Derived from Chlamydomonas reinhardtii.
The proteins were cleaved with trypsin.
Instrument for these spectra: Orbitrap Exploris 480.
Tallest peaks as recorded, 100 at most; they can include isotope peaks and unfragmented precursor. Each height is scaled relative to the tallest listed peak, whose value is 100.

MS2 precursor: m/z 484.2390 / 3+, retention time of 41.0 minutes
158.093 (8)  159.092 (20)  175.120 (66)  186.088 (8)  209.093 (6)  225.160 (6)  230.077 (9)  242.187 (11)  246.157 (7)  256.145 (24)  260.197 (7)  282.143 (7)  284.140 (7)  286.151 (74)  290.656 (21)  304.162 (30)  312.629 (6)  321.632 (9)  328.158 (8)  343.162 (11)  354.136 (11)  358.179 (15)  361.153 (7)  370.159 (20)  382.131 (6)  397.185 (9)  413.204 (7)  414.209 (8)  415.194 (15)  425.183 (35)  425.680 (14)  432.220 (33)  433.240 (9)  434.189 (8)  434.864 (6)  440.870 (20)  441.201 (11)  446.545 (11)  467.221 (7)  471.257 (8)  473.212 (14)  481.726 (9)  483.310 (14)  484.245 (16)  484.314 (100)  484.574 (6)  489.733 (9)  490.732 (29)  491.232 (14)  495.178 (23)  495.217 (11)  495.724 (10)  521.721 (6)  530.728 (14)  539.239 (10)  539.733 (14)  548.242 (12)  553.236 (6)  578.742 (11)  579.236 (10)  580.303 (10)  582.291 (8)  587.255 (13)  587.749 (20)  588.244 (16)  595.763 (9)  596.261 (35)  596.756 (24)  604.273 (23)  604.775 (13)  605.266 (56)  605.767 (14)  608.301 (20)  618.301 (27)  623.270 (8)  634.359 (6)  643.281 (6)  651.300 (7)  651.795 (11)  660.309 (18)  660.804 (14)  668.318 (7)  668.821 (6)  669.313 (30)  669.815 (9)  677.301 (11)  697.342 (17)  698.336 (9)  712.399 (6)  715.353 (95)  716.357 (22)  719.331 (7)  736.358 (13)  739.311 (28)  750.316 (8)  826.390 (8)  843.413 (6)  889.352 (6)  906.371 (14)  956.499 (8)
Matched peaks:
| m/z | ion |
|---|---|
| 715.353 | y5 |
| 286.151 | y2-H2O |
| 175.120 | y1 |
| 605.266 | y9²⁺ |
| 596.261 | y9-H2O²⁺ |
| 432.220 | y3 |
| 669.313 | y10²⁺ |
| 304.162 | y2 |
| 618.301 | y4 |
| 256.145 | PW-CO internal |
| 495.178 | ND[+23.9581]IQ internal |
| 716.357 | y5 iso1 |
| 159.092 | W immonium |
| 608.301 | b5 |
| 660.309 | y10-H2O²⁺ |
| 697.342 | y5-H2O |
| 358.179 | y5²⁺ |
| 415.194 | y3-NH3 |
| 539.733 | y8-NH3²⁺ |
| 605.767 | y9²⁺ iso1 |
| 736.358 | b6 |
| 548.242 | y8²⁺ |
| 242.187 | b2 |
| 495.217 | b4 |
| 446.545 | y10³⁺ |
| 580.303 | a5 |
| 539.239 | y8-H2O²⁺ |
| 669.815 | y10²⁺ iso1 |
| 158.093 | y1-NH3 |
| 826.390 | y6-NH3 |
| 414.209 | y3-H2O |
| 956.499 | y7 |
| 719.331 | b6-NH3 |
| 284.140 | PW internal |
| 413.204 | y6-H2O²⁺ |
| 467.221 | a4 |
| 225.160 | b2-NH3 |
| 843.413 | y6 |
| 382.131 | KND[+23.9581] internal |
Best candidate: LKNDIQPWQER + an aluminium ion in place of three protons (+23.958 Da) (site open), probability 90%
Protein's organism: Chlamydomonas reinhardtii